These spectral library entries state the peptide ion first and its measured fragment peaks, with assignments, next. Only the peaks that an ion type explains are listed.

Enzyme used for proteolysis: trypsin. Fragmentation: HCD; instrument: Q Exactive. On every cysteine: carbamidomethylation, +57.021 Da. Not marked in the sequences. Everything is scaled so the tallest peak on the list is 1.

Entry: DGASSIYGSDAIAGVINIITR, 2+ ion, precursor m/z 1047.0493
956.589 1.00 y9
1399.789 0.81 y14
1562.854 0.69 y15
885.553 0.64 y8
1069.674 0.46 y10
1140.708 0.38 y11
729.459 0.35 y6
513.229 0.30 b6-H2O
400.146 0.28 b5-H2O
616.377 0.25 y5
389.252 0.21 y3
276.166 0.09 y2
244.093 0.09 b3
531.239 0.08 b6
331.125 0.08 b4
503.246 0.08 a6
676.291 0.07 b7-H2O
313.115 0.06 b4-H2O
694.300 0.06 b7
418.159 0.06 b5
1024.412 0.06 b11
828.517 0.06 y7
175.119 0.04 y1
Confidence: 99%